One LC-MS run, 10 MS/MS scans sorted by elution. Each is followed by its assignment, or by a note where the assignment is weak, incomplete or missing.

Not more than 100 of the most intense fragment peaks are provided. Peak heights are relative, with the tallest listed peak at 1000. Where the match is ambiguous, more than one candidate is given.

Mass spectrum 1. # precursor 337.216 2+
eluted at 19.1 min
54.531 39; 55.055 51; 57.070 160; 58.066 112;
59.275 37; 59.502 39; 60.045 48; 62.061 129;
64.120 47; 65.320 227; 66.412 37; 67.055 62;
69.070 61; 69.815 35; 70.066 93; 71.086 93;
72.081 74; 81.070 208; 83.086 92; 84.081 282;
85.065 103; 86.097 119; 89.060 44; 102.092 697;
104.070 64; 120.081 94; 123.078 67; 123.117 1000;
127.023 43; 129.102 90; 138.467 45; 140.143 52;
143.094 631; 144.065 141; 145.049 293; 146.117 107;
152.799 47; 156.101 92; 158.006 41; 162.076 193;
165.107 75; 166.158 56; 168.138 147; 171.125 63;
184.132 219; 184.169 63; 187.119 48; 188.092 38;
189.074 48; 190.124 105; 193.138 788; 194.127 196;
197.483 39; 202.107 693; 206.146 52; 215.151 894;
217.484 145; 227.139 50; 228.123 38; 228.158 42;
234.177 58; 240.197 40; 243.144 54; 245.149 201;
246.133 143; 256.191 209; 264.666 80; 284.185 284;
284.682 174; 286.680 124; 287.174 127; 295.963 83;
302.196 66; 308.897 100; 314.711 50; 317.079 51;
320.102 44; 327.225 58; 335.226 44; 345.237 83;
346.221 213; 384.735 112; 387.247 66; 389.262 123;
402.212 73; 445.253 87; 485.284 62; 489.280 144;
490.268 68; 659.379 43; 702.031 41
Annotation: nothing assigned
Call: unidentified

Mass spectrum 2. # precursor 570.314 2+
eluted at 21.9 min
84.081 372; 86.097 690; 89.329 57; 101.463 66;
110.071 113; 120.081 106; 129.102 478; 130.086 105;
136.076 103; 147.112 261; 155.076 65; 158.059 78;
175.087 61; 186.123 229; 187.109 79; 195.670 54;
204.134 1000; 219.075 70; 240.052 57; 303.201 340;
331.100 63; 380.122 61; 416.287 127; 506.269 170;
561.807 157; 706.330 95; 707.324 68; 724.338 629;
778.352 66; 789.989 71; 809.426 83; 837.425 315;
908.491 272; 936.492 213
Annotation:
ion	m/z
y1	147.112
y2	204.134
y3	303.201
y4	416.287
b6	724.338
b7	837.425
b8	936.492
y1-H2O	129.102
y1-NH3	130.086
y2-H2O	186.123
y2-NH3	187.109
b6-H2O	706.330
a7	809.426
a8	908.491
imm K-NH3	84.081
imm L/I	86.097
imm F	120.081
imm Y	136.076
b6-H2O isotope	707.324
Call: YEFAGRLVGK
Conf.: 80%
Close rivals: something unlisted (prob. 20%)

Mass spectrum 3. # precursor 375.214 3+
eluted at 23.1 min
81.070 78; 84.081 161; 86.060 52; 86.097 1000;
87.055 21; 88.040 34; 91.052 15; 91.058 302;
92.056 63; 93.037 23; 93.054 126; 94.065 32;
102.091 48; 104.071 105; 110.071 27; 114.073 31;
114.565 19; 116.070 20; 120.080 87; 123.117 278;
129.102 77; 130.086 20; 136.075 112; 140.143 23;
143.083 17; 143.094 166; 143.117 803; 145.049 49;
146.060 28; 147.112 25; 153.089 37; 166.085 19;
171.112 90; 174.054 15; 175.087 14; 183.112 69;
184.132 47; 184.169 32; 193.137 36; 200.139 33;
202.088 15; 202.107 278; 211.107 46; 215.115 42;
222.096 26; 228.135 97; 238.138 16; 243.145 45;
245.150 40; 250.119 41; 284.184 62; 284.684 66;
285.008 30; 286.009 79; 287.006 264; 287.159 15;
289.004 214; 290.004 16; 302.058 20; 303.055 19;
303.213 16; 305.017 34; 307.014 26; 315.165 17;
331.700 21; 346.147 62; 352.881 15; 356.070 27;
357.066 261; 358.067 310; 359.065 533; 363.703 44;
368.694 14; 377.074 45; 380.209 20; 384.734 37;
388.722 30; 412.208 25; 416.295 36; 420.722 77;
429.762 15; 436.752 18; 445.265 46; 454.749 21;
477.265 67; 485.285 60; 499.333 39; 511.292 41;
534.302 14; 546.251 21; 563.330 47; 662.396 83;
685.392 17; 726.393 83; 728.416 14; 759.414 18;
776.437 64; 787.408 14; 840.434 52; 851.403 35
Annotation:
ion	m/z
y1	147.112
y2	303.213
y3	416.295
y4	563.330
y5	726.393
y5^2	363.703
y6	840.434
y6^2	420.722
y7^2	477.265
b2	171.112
y1-H2O	129.102
y1-NH3	130.086
y3-NH3^2	200.139
y4-CH4SO	499.333
y5-CH4SO	662.396
y5-CH4SO^2	331.700
y6-CH4SO	776.437
y6-CH4SO^2	388.722
y6-NH3^2	412.208
y7-CH4SO^2	445.265
a2	143.117
imm K-NH3	84.081
imm L/I	86.097
imm N	87.055
imm Y	136.075
Call: GILNYM(+15.99)IRK
Conf.: 99%

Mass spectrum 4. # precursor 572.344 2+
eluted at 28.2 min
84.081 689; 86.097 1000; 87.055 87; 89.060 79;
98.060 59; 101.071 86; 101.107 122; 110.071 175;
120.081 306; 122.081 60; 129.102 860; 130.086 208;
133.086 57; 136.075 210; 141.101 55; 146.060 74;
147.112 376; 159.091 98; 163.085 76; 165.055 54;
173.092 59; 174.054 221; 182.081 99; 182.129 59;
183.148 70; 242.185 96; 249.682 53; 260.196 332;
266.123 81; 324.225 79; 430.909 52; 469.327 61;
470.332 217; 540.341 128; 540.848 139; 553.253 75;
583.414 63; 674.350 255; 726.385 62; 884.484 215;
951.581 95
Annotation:
ion	m/z
y1	147.112
y2	260.196
y4	470.332
y5	583.414
b6	674.350
b8	884.484
y1-H2O	129.102
y1-NH3	130.086
y2-H2O	242.185
y9-CH4SO	951.581
b2-H2O	182.129
a1	101.107
parent-CH4SO^2	540.341
internal LPI	324.225
imm K-NH3	84.081
imm L/I	86.097
parent-CH4SO^2 isotope	540.848
Call: KAM(+15.99)DVLPILK
Conf.: 90%

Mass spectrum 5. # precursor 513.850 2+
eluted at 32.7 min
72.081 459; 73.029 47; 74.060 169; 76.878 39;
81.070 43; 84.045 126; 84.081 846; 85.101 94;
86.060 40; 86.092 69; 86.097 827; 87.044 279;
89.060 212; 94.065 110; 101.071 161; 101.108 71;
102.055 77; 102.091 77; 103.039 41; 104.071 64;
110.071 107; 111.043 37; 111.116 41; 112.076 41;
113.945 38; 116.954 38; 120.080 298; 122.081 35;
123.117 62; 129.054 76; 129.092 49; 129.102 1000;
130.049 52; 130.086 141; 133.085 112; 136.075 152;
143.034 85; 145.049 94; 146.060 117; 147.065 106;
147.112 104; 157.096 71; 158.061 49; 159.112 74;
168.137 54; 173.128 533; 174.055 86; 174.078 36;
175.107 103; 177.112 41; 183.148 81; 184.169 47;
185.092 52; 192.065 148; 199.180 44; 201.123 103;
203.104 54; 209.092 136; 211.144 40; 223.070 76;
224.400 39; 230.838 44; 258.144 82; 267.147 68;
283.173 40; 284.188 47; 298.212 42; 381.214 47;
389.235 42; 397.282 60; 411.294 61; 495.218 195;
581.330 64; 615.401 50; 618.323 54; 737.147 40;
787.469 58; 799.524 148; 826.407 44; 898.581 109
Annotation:
ion	m/z
y1	147.112
y3	389.235
y5	615.401
y7	799.524
y8	898.581
y1-H2O	129.102
y1-NH3	130.086
y2-H2O	258.144
b2-NH3	211.144
a1	101.108
internal ALL	298.212
internal VALL	397.282
internal ALLL	411.294
imm V	72.081
imm E-H2O	84.045
imm K-NH3	84.081
imm L/I	86.097
imm E	102.055
Call: KVALLLLEK
Conf.: 99%

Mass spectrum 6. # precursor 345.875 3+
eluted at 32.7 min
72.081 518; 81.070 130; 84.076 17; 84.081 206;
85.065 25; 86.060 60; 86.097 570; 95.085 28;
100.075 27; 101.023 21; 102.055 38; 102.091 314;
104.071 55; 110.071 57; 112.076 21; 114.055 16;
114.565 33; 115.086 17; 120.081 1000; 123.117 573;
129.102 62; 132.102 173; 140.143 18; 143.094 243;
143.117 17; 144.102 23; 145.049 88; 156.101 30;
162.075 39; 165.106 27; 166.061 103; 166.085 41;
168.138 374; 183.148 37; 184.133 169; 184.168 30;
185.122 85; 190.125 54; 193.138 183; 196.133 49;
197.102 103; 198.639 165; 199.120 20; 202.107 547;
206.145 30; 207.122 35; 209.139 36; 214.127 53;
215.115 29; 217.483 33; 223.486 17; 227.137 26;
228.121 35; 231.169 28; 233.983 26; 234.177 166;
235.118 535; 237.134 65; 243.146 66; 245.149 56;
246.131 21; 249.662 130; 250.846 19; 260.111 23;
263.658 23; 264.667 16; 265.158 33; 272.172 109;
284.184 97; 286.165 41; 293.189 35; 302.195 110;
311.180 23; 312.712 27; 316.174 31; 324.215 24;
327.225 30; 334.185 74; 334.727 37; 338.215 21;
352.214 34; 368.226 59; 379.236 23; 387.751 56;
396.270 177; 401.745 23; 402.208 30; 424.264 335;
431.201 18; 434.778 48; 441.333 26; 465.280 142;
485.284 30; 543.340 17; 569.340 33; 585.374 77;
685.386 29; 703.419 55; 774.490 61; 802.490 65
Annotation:
ion	m/z
y1	132.102
y2	231.169
y3	368.226
y4	465.280
b2	214.127
b3	311.180
b4	424.264
b5^2	286.165
b2-NH3	197.102
a4	396.270
internal PHV	334.185
imm V	72.081
imm L/I	86.097
imm H	110.071
imm F	120.081
Call: GRPLFPHVL
Conf.: 95%

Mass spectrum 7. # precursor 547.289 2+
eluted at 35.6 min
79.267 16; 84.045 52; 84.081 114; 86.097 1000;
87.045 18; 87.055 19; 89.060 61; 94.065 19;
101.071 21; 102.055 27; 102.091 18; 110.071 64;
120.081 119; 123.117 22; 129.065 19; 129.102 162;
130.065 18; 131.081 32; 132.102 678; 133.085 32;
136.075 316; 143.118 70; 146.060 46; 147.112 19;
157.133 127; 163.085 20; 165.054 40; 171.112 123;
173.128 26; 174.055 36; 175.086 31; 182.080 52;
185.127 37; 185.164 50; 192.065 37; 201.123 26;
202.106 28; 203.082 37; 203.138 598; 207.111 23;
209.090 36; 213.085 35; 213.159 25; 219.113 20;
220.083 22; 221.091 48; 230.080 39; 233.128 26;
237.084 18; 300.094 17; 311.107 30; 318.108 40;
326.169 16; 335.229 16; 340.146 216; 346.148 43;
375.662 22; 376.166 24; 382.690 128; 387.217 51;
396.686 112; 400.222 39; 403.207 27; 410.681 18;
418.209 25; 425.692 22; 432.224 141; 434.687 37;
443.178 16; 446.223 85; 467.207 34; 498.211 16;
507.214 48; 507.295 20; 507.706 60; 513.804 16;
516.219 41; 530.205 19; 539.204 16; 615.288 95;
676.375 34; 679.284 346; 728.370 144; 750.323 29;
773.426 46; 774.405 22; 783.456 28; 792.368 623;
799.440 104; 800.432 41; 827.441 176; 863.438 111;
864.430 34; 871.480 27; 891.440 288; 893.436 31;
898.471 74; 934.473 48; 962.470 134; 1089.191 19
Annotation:
ion	m/z
y1	132.102
y2	203.138
b2	311.107
b3	467.207
b5	679.284
b5^2	340.146
b6	792.368
b6^2	396.686
b7	891.440
b7^2	446.223
b8	962.470
y2-H2O	185.127
b3-CH4SO	403.207
b5-CH4SO	615.288
b6-CH4SO	728.370
b7-CH4SO	827.441
b8-CH4SO	898.471
a7	863.438
a8	934.473
internal VA-CO	143.118
internal VA	171.112
internal IV-CO	185.164
internal PD	213.085
internal IV	213.159
internal PDI	326.169
internal M(+15.99)RPD	516.219
imm L/I	86.097
imm Y	136.075
a7 isotope	864.430
Call: YM(+15.99)RPDIVAL
Conf.: 85%
Close rivals: something unlisted (prob. 15%)

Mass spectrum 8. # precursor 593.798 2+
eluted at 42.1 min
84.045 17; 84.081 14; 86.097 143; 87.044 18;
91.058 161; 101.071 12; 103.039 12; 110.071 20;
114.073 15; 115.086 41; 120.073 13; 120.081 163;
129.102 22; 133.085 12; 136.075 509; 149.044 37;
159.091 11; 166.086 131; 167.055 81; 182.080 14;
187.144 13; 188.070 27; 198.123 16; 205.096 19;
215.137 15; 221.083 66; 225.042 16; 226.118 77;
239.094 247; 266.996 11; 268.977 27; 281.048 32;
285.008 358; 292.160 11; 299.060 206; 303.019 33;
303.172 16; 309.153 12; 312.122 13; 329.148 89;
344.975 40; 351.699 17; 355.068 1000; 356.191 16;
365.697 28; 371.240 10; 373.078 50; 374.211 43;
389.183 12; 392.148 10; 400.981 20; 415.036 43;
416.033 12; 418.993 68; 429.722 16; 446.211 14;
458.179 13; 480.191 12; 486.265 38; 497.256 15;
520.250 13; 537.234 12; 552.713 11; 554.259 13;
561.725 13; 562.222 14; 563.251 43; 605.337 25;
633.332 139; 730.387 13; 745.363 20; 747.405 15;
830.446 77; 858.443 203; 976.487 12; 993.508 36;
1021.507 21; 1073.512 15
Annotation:
ion	m/z
y1	166.086
y2	329.148
y4	554.259
y8	1073.512
b2	215.137
b3	371.240
b4	486.265
b5	633.332
b6	730.387
b6^2	365.697
b7	858.443
b7^2	429.722
b8	1021.507
y4-NH3	537.234
a2	187.144
a5	605.337
a7	830.446
a8	993.508
internal PQY	389.183
internal TRDF	520.250
imm Q-NH3	84.045
imm L/I	86.097
imm Q	101.071
imm F	120.081
imm Y	136.075
Call: ITRDFPQYF
Conf.: 98%

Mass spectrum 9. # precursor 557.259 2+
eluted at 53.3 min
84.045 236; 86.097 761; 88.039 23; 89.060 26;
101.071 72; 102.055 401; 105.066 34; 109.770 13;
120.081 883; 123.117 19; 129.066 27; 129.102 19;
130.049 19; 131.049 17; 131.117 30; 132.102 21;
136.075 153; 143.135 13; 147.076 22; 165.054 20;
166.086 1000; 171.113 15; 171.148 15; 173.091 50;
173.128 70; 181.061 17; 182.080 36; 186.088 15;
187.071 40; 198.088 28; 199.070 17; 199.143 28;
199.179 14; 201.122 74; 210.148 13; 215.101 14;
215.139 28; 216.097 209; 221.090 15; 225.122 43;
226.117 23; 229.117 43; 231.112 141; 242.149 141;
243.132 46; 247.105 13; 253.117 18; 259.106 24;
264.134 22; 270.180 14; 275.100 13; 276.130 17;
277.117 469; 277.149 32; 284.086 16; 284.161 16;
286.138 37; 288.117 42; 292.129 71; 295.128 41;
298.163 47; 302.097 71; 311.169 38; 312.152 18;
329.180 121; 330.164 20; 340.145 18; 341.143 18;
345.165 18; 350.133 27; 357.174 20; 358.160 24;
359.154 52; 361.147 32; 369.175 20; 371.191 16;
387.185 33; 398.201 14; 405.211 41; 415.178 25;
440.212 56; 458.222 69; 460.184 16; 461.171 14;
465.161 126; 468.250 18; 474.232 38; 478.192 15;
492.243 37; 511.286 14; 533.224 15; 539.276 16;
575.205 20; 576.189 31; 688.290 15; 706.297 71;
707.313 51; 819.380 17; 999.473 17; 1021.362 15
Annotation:
ion	m/z
y1	166.086
y2	295.128
b3	350.133
b4	465.161
b6	706.297
b7	819.380
y2-H2O	277.117
b2-H2O	275.100
b5-H2O	575.205
b5-NH3	576.189
b6-H2O	688.290
a1	102.055
internal LE-CO	215.139
internal YG	221.090
internal LE-H2O	225.122
internal QL	242.149
internal LE	243.132
internal DQL	357.174
imm E-H2O	84.045
imm L/I	86.097
imm D	88.039
imm Q	101.071
imm F	120.081
imm Y	136.075
b6 isotope	707.313
Call: EYGDQLLEF
Conf.: 80%
Close rivals: something unlisted (prob. 20%)

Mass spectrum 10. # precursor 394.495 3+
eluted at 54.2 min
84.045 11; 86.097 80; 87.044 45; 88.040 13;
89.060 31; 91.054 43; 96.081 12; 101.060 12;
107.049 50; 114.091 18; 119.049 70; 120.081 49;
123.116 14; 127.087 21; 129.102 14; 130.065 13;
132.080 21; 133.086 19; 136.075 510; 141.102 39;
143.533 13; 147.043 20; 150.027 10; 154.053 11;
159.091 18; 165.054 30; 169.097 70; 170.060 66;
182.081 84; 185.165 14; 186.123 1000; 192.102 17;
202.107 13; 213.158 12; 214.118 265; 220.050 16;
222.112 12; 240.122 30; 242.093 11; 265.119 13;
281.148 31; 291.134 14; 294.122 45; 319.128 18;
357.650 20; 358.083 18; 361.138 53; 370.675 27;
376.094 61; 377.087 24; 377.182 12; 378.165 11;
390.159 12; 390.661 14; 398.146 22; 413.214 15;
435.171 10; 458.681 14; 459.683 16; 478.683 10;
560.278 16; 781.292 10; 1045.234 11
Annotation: nothing assigned
Call: unknown

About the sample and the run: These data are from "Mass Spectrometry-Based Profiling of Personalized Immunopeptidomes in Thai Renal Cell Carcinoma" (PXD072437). organism=Homo sapiens. Sample conditions: material: kidney tumour tissue; clinical group: renal cell carcinoma; extract: HLA class I immunopeptides (W6/32 immunoprecipitation); fraction: 5. No enzymatic digestion preceded the measurement of these peptides. Spectra from Q Exactive HF.